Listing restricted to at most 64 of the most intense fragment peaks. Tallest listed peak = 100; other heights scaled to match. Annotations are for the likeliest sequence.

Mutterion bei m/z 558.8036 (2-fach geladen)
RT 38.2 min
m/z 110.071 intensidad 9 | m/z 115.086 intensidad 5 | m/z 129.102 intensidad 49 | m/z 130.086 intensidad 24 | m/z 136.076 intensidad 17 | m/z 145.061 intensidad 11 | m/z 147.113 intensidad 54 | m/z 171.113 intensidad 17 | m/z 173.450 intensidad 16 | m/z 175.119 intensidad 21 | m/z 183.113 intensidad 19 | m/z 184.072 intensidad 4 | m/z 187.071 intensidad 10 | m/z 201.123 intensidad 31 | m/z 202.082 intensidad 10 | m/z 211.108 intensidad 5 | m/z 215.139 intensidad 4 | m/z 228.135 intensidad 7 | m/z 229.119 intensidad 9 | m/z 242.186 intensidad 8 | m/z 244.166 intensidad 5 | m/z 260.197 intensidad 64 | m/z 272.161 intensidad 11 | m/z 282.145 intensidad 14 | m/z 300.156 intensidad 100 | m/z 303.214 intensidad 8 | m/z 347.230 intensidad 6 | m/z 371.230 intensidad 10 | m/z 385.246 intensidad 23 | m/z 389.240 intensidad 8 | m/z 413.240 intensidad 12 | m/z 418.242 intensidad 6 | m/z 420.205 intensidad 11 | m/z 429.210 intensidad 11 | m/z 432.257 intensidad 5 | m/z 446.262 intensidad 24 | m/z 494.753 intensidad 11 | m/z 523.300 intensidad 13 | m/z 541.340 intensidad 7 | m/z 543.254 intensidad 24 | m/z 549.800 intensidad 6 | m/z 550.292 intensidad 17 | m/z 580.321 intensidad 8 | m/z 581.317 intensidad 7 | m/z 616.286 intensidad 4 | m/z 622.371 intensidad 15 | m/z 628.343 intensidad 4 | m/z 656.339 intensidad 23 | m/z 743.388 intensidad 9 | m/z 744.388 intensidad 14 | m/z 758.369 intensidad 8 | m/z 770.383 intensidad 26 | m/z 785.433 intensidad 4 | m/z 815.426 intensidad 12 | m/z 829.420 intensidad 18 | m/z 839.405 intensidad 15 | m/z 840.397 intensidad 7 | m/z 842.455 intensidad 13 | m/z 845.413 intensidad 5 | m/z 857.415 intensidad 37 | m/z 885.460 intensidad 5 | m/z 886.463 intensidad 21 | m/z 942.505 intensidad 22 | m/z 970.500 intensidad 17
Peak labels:
129.102	y1-H2O
130.086	y1-NH3
147.113	y1
242.186	y2-H2O
260.197	y2
347.230	y3
420.205	b7-H2O²⁺
429.210	b7²⁺
543.254	b4
549.800	prec-H2O²⁺
550.292	prec-NH3²⁺
628.343	a5
656.339	b5
770.383	b6
829.420	a7
839.405	b7-H2O
857.415	b7
942.505	a8
970.500	b8
ID: REQELNSLK, probability 99%
Formula: C46H81N15O17
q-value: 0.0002
Protein's organism: Fusobacterium nucleatum
Residues whose order the peaks leave open: R1-E4
Likely co-fragmented peptide: EVAAYYNRK (2+, m/z 557.29): b2 229.119, b3 300.156, y2 303.214, y4 580.321, y5 743.388, y7 885.460

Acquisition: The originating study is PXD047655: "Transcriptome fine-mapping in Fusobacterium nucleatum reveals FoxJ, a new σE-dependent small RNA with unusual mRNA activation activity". Sample: Fusobacterium nucleatum subsp. nucleatum ATCC 23726. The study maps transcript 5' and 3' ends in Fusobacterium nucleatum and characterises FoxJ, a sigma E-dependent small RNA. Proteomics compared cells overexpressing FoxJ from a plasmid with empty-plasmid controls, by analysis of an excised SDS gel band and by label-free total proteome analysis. The proteins underwent trypsin digestion. The instrument in this experiment was Orbitrap Fusion; ions were fragmented by HCD.